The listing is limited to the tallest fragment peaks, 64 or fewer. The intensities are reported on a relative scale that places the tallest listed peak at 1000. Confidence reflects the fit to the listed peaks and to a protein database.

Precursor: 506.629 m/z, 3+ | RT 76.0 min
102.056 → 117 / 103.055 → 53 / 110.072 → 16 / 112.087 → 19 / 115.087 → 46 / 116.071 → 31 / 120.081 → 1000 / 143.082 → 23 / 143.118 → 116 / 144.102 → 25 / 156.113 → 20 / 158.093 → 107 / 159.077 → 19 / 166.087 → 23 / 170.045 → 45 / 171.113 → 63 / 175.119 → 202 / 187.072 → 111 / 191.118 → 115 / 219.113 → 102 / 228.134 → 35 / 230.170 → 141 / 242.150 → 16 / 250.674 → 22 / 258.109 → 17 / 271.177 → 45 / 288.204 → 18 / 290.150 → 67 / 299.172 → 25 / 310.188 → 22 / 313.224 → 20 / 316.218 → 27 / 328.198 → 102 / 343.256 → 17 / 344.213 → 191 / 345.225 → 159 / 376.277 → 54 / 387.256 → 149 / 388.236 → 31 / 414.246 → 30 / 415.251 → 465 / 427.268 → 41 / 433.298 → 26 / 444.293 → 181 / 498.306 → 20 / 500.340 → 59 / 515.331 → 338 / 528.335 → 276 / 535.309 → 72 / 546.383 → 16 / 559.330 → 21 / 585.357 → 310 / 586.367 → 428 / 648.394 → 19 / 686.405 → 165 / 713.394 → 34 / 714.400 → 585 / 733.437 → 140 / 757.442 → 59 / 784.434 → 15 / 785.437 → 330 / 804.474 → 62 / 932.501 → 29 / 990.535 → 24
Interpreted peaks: [(175.119, "y1"), (288.204, "y2"), (345.225, "y3"), (444.293, "y4"), (515.331, "y5"), (586.367, "y6"), (733.437, "y7"), (804.474, "y8"), (990.535, "y10"), (344.213, "b1"), (415.251, "b2"), (528.335, "b3"), (585.357, "b4"), (714.400, "b5"), (785.437, "b6"), (932.501, "b7"), (158.093, "y1-NH3"), (271.177, "y2-NH3"), (328.198, "y3-NH3"), (427.268, "y4-NH3"), (498.306, "y5-NH3"), (316.218, "a1"), (387.256, "a2"), (500.340, "a3"), (686.405, "a5"), (757.442, "a6"), (115.087, "internal AA-CO"), (143.082, "internal AA"), (143.118, "internal IG-CO"), (159.077, "internal GE-CO"), (171.113, "internal IG"), (187.072, "internal GE"), (191.118, "internal AF-CO"), (219.113, "internal AF"), (228.134, "internal AVG"), (242.150, "internal AIG"), (258.109, "internal GEA"), (290.150, "internal AFA"), (299.172, "internal AAVG"), (102.056, "imm E"), (112.087, "imm R-NH3"), (120.081, "imm F"), (230.170, "intact tag")]
Sequence: [TMT6plex]-NAIGEAFAAVGLR 0.99
Molecular formula: C65[13C]4H113N18[15N]O19
Calculated monoisotopic mass: 1516.8565 Da
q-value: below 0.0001
Species: Mus musculus
Measured neutral mass: 1516.865 Da
Order not fixed by the main ion series: none

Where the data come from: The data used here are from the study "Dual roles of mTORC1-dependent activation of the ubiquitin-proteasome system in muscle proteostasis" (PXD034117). Species of origin: Mus musculus. Sample details: material: skeletal muscle. The digest was prepared with trypsin. Data were collected on Q Exactive HF.